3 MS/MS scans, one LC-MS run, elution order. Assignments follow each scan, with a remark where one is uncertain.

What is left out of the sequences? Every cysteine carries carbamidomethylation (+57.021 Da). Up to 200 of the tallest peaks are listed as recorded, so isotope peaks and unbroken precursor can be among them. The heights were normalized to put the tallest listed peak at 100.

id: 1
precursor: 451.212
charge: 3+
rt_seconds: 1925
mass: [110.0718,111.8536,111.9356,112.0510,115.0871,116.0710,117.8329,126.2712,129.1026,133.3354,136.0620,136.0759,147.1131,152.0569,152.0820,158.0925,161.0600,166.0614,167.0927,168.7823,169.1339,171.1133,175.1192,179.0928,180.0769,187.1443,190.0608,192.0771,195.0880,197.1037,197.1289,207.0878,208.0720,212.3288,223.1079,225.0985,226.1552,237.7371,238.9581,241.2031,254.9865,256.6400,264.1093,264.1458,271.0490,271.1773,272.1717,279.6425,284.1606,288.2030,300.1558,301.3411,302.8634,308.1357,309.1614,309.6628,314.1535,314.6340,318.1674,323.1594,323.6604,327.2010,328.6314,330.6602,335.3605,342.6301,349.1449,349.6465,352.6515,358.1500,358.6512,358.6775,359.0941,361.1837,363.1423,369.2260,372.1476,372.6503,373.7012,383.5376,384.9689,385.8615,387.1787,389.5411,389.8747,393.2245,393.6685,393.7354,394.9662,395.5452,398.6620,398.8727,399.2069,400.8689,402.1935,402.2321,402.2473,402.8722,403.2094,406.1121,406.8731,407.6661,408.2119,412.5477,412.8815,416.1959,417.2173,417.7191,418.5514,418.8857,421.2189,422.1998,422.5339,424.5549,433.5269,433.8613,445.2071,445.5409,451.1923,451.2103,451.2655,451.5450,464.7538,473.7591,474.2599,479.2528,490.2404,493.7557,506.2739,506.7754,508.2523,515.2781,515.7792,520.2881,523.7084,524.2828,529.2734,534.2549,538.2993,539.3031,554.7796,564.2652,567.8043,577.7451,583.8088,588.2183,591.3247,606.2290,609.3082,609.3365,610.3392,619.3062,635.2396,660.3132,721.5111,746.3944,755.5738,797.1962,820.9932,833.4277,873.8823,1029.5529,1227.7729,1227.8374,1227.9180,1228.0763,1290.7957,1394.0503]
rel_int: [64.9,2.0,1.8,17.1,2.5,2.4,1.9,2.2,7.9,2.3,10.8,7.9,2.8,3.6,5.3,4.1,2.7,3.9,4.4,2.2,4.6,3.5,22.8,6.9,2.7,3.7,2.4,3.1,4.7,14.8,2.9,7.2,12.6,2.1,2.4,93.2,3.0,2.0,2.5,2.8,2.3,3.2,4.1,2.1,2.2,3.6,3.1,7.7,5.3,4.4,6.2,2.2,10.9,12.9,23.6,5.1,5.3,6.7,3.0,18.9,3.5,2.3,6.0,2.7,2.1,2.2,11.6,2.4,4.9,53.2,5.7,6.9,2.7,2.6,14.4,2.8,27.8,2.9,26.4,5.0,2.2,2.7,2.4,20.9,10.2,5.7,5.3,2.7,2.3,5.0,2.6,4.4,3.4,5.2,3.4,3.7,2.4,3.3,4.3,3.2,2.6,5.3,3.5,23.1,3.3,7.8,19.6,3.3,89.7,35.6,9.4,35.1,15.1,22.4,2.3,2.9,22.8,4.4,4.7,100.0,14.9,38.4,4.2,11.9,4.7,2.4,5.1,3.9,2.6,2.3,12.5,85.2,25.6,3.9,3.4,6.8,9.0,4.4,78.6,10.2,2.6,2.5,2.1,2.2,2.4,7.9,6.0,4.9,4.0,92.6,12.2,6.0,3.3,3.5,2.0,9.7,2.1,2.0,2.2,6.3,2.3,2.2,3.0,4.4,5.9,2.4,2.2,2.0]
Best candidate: SHT[+79.9663]LSHASYLR
Certainty: 99%
Molecular formula: C55H87N18O20P | Backbone bonds with an ion: 9 of 10 | Organism: Homo sapiens
Annotated peaks:
- y1, 175.1192
- y2, 288.2030
- y4, 538.2993
- y5, 609.3365
- y6, 746.3944
- y6^2, 373.7012
- y7, 833.4277
- y7^2, 417.2173
- y8^2, 473.7591
- y9^2, 564.2652
- y10^3, 422.1998
- b2, 225.0985
- b3, 406.1121
- b5, 606.2290
- b6^2, 372.1476
- b7^2, 407.6661
- y1-NH3, 158.0925
- y2-NH3, 271.1773
- y4-H2O, 520.2881
- y5-H2O, 591.3247
- y7-H2O^2, 408.2119
- y8-H2O^2, 464.7538
- y9-H3PO4, 1029.5529
- y9-H3PO4^2, 515.2781
- y10-H3PO4^2, 583.8088
- b2-H2O, 207.0878
- b3-H3PO4, 308.1357
- b4-H3PO4, 421.2189
- b5-H3PO4, 508.2523
- b5-H2O, 588.2183
- b6-H3PO4^2, 323.1594
- b6-H2O^2, 363.1423
- b7-H3PO4^2, 358.6775
- b7-H2O^2, 398.6620
- b8-H3PO4^2, 402.1935
- b9-H2O^2, 523.7084
- a2, 197.1037
- parent-H3PO4^3, 418.5514
- parent-H2O^3, 445.2071
- parent^3, 451.2103
- immonium H, 110.0718
- immonium Y, 136.0759
- b6-H3PO4^2 13C, 323.6604
- b6^2 13C, 372.6503
- y7^2 13C, 417.7191
- parent-H3PO4^3 13C, 418.8857
- y10^3 13C, 422.5339
- parent-H2O^3 13C, 445.5409
- parent^3 13C, 451.5450
- y8^2 13C, 474.2599
- y9-H3PO4^2 13C, 515.7792
- y4 13C, 539.3031
- y5 13C, 610.3392

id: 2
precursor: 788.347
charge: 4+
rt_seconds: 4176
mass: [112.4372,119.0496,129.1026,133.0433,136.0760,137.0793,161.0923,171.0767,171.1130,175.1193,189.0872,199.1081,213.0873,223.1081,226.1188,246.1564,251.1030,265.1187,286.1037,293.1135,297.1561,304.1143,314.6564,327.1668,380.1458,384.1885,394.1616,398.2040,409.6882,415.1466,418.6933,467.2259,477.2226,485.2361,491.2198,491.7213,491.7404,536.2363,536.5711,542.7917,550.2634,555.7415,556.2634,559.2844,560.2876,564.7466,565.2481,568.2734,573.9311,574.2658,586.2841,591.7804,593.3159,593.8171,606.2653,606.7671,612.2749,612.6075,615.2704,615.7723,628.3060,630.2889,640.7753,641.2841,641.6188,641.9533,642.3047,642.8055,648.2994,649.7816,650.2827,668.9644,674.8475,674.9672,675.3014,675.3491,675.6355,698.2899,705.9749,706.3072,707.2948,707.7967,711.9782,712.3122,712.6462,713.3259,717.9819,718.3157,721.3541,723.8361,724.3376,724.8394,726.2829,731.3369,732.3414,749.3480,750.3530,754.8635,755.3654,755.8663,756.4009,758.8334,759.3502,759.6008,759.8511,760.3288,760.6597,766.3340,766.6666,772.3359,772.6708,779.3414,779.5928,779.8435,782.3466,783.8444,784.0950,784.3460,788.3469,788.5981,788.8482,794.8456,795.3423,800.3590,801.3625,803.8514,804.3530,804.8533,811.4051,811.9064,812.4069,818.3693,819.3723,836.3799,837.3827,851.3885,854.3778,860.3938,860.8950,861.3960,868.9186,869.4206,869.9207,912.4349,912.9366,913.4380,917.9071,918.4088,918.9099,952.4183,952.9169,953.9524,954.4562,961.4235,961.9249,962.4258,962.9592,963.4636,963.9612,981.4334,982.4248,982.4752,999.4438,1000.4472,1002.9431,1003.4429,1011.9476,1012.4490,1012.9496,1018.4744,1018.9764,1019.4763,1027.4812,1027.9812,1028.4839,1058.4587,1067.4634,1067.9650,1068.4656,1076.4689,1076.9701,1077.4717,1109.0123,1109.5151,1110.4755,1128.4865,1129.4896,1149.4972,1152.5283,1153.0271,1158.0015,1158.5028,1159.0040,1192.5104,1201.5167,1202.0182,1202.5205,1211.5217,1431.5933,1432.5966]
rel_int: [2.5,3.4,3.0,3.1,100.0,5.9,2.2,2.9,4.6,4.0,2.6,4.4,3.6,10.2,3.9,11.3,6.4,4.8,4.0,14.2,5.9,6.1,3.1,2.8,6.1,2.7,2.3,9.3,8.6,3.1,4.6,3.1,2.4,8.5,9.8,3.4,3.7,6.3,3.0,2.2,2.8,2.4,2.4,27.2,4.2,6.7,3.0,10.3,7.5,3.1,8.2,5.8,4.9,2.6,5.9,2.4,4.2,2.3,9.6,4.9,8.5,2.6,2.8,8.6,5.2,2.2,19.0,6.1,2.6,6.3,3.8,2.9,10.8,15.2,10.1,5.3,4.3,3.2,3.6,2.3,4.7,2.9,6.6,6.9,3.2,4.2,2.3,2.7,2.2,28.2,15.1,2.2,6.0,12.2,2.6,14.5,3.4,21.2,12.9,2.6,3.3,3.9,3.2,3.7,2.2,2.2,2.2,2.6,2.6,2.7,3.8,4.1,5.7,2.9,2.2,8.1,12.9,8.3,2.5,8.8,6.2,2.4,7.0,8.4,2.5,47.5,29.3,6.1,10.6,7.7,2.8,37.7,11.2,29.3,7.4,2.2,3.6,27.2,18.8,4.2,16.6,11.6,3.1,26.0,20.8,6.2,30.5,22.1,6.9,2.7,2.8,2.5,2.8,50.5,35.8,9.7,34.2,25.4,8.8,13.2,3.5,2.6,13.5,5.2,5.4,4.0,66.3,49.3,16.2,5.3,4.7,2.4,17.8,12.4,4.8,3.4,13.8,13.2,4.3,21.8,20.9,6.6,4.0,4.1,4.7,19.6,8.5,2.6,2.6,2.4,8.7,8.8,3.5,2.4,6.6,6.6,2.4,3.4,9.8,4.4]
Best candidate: PTQASTYSYETSDLCYTAEKKS[+79.9663]PSEAR
Certainty: 60%
Next best: TPQASTYSYETSDLCYTAEKKS[+79.9663]PSEAR, probability 15%
Two adjacent residues could be the other way round.
Annotated peaks (first sequence):
- y1, 175.1193
- y2, 246.1564
- y5, 559.2844
- y6, 726.2829
- y7, 854.3778
- y8, 982.4752
- y8^2, 491.7404
- y9^2, 556.2634
- y10^2, 591.7804
- y11^2, 642.3047
- y12^2, 723.8361
- y13^2, 803.8514
- y13^3, 536.2363
- y14^2, 860.3938
- y14^3, 573.9311
- y15^2, 917.9071
- y15^3, 612.2749
- y16^2, 961.4235
- y16^3, 641.2841
- y17^2, 1011.9476
- y17^3, 674.9672
- y18^2, 1076.4689
- y18^3, 717.9819
- y19^2, 1158.0015
- y19^3, 772.3359
- y20^2, 1201.5167
- b2, 199.1081
- b3, 327.1668
- b4, 398.2040
- b5, 485.2361
- b6, 586.2841
- b7, 749.3480
- b8, 836.3799
- b9, 999.4438
- b10, 1128.4865
- b13, 1431.5933
- y4-NH3^2, 223.1081
- y6-H3PO4, 628.3060
- y6-H3PO4^2, 314.6564
- y7-H3PO4, 756.4009
- y10-H3PO4^2, 542.7917
- y11-H3PO4^2, 593.3159
- y12-H3PO4^2, 674.8475
- y13-H3PO4^2, 754.8635
- y13-H2O^2, 794.8456
- y13-NH3^2, 795.3423
- y14-H3PO4^2, 811.4051
- y14-H2O^2, 851.3885
- y15-H3PO4^2, 868.9186
- y16-H3PO4^2, 912.4349
- y16-H2O^2, 952.4183
- y17-H3PO4^2, 962.9592
- y17-H2O^2, 1002.9431
- y18-H3PO4^2, 1027.4812
- y18-H2O^2, 1067.4634
- y19-H3PO4^2, 1109.0123
- y19-NH3^2, 1149.4972
- y20-H3PO4^2, 1152.5283
- y20-H2O^2, 1192.5104
- b5-H2O, 467.2259
- b6-H2O, 568.2734
- b7-H2O, 731.3369
- b8-H2O, 818.3693
- b9-H2O, 981.4334
- b9-NH3, 982.4248
- b10-H2O, 1110.4755
- b11-H2O, 1211.5217
- a2, 171.1130
- a7, 721.3541
- parent-H2O^4, 783.8444
- parent-NH3^4, 784.0950
- parent^4, 788.3469
- int ST-CO, 161.0923
- int ST-H2O, 171.0767
- int ST, 189.0872
- int YS, 251.1030
- int TY, 265.1187
- int TSD-H2O, 286.1037
- int YE, 293.1135
- int TSD, 304.1143
- int SYE, 380.1458
- int YET, 394.1616
- immonium C(cam), 133.0433
- immonium Y, 136.0760
- immonium Y 13C, 137.0793
- y13^3 13C, 536.5711
- y5 13C, 560.2876
- y14^3 13C, 574.2658
- y11-H3PO4^2 13C, 593.8171
- y15^3 13C, 612.6075
- y16^3 13C, 641.6188
- y16^3 13C2, 641.9533
- y11^2 13C, 642.8055
- y17^3 13C, 675.3014
- y12-H3PO4^2 13C, 675.3491
- y17^3 13C2, 675.6355
- y18^3 13C, 718.3157
- y12^2 13C, 724.3376
- y12^2 13C2, 724.8394
- b7-H2O 13C, 732.3414
- b7 13C, 750.3530
- y13-H3PO4^2 13C, 755.3654
- y13-H3PO4^2 13C2, 755.8663
- y19^3 13C, 772.6708
- parent-NH3^4 13C, 784.3460
- parent^4 13C, 788.5981
- parent^4 13C2, 788.8482
- y13^2 13C, 804.3530
- y13^2 13C2, 804.8533
- y14-H3PO4^2 13C, 811.9064
- y14-H3PO4^2 13C2, 812.4069
- b8-H2O 13C, 819.3723
- b8 13C, 837.3827
- y14^2 13C, 860.8950
- y14^2 13C2, 861.3960
- y15-H3PO4^2 13C, 869.4206
- y15-H3PO4^2 13C2, 869.9207
- y16-H3PO4^2 13C, 912.9366
- y16-H3PO4^2 13C2, 913.4380
- y15^2 13C, 918.4088
- y15^2 13C2, 918.9099
- y16-H2O^2 13C, 952.9169
- y16^2 13C, 961.9249
- y16^2 13C2, 962.4258
- y17-H3PO4^2 13C, 963.4636
- y17-H3PO4^2 13C2, 963.9612
- b9 13C, 1000.4472
- y17-H2O^2 13C, 1003.4429
- y17^2 13C, 1012.4490
- y17^2 13C2, 1012.9496
- y18-H3PO4^2 13C, 1027.9812
- y18-H3PO4^2 13C2, 1028.4839
- y18-H2O^2 13C, 1067.9650
- y18-H2O^2 13C2, 1068.4656
- y18^2 13C, 1076.9701
- y18^2 13C2, 1077.4717
- y19-H3PO4^2 13C, 1109.5151
- b10 13C, 1129.4896
- y20-H3PO4^2 13C, 1153.0271
- y19^2 13C, 1158.5028
- y19^2 13C2, 1159.0040
- y20^2 13C, 1202.0182
- y20^2 13C2, 1202.5205
- b13 13C, 1432.5966

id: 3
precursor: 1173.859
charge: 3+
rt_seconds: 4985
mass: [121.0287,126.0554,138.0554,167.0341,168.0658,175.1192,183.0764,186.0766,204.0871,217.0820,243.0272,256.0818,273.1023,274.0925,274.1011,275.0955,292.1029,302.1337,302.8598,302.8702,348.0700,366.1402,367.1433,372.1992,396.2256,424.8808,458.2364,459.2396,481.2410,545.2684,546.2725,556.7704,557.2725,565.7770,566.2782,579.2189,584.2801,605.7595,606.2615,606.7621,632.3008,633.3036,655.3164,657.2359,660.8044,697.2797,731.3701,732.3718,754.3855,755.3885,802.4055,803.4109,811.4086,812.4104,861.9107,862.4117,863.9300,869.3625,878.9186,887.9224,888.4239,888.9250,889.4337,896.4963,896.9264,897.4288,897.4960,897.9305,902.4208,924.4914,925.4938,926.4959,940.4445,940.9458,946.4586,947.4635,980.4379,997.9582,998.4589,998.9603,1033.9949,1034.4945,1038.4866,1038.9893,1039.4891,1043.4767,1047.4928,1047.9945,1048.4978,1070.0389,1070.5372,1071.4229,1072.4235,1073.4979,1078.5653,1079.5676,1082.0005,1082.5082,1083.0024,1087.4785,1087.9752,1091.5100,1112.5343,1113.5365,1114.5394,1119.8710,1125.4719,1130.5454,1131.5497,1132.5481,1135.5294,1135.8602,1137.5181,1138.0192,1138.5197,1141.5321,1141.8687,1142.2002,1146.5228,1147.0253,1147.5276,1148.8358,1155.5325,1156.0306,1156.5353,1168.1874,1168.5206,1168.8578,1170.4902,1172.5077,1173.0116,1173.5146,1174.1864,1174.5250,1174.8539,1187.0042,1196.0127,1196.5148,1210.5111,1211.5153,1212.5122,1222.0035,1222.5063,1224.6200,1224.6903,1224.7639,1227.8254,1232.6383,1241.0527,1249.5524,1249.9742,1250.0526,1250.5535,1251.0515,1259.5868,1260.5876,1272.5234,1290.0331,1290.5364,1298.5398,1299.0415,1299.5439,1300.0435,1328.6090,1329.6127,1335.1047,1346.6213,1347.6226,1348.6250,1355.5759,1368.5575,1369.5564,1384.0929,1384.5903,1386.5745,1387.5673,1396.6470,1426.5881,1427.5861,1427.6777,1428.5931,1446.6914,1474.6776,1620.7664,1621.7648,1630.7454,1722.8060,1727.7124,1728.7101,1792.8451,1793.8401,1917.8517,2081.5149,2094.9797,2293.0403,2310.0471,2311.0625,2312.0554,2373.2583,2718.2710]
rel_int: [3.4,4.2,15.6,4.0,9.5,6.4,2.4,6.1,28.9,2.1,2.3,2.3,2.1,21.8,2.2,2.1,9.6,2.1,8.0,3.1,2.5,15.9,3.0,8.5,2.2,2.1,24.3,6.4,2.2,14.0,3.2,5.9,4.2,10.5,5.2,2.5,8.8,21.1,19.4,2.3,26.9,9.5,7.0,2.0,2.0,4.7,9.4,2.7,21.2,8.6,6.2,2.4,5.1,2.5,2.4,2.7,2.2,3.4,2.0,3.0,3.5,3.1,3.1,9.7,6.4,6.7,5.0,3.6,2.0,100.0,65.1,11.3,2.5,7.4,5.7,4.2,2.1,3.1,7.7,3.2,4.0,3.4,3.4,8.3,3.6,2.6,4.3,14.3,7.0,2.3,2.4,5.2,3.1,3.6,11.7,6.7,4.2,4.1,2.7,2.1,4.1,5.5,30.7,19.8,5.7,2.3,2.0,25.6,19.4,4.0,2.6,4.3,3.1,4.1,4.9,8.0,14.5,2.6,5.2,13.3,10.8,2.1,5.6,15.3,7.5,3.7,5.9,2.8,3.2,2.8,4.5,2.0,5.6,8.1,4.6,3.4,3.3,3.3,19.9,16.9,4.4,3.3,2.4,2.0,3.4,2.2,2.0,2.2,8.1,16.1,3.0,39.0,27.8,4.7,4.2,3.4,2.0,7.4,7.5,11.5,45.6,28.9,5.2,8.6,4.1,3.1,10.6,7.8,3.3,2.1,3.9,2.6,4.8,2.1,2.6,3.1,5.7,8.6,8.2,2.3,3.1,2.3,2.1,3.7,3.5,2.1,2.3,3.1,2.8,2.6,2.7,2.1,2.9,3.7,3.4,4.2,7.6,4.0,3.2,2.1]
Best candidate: SAGRPDAVGLPGPGGSEDTASDVSEPS[+79.9663]GSAVSSPGER
Certainty: 80%
Next best: SAGRPDAVGLPGPGGSEDTASDVS[+79.9663]EPSGSAVSSPGER, probability 10%
The peaks do not settle the modification site.
Organism: Homo sapiens
Annotated peaks (first sequence):
- y1, 175.1192
- y4, 458.2364
- y5, 545.2684
- y6, 632.3008
- y7, 731.3701
- y8, 802.4055
- y10, 946.4586
- y12, 1210.5111
- y12^2, 605.7595
- y14, 1426.5881
- y17, 1727.7124
- y27^2, 1298.5398
- b4, 372.1992
- b6, 584.2801
- b7, 655.3164
- b8, 754.3855
- b9, 811.4086
- b10, 924.4914
- b12, 1078.5653
- b14, 1232.6383
- b18, 1620.7664
- b20, 1792.8451
- b20^2, 896.9264
- b21^2, 940.4445
- b22^2, 997.9582
- b23^2, 1047.4928
- b25, 2310.0471
- b25^2, 1155.5325
- y12-H3PO4, 1112.5343
- y12-H3PO4^2, 556.7704
- y14-H3PO4, 1328.6090
- y15-H3PO4, 1427.6777
- y27-H3PO4^2, 1249.5524
- y27-NH3^2, 1290.0331
- b20-H2O^2, 887.9224
- b23-H2O^2, 1038.4866
- b24-H2O^2, 1082.0005
- b25-NH3, 2293.0403
- b25-H2O^2, 1146.5228
- b25-NH3^2, 1147.0253
- a10, 896.4963
- parent-NH3^3, 1168.1874
- int SE, 217.0820
- int SDV, 302.1337
- int PS[+79.9663]GSAV, 579.2189
- y4 13C, 459.2396
- y5 13C, 546.2725
- y12-H3PO4^2 13C, 557.2725
- y12^2 13C, 606.2615
- y12^2 13C2, 606.7621
- y6 13C, 633.3036
- y7 13C, 732.3718
- b8 13C, 755.3885
- y8 13C, 803.4109
- b9 13C, 812.4104
- b20-H2O^2 13C, 888.4239
- b20-H2O^2 13C2, 888.9250
- b20-H2O^2 13C3, 889.4337
- b20^2 13C, 897.4288
- a10 13C, 897.4960
- b20^2 13C2, 897.9305
- b10 13C, 925.4938
- b10 13C2, 926.4959
- y10 13C, 947.4635
- b12 13C, 1079.5676
- b24-H2O^2 13C, 1082.5082
- b24-H2O^2 13C2, 1083.0024
- y12-H3PO4 13C, 1113.5365
- y12-H3PO4 13C2, 1114.5394
- b25-NH3^2 13C, 1147.5276
- parent-NH3^3 13C, 1168.5206
- parent-NH3^3 13C2, 1168.8578
- y12 13C, 1211.5153
- y12 13C2, 1212.5122
- y27-H3PO4^2 13C, 1250.0526
- y27-H3PO4^2 13C2, 1250.5535
- y27-H3PO4^2 13C3, 1251.0515
- y27-NH3^2 13C, 1290.5364
- y14-H3PO4 13C, 1329.6127
- y14 13C, 1427.5861
- y14 13C2, 1428.5931
- b18 13C, 1621.7648
- y17 13C, 1728.7101
- b20 13C, 1793.8401
- b25 13C, 2311.0625
- b25 13C2, 2312.0554

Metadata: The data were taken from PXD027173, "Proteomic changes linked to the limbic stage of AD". The origin of the sample is Homo sapiens. The sample: material: brain tissue, entorhinal cortex; clinical group: Alzheimer's disease (Braak stage III-IV); extract: Fe(III)-IMAC phosphopeptide enrichment. Protease: trypsin. Precursors were fragmented using HCD; instrument: Q Exactive HF.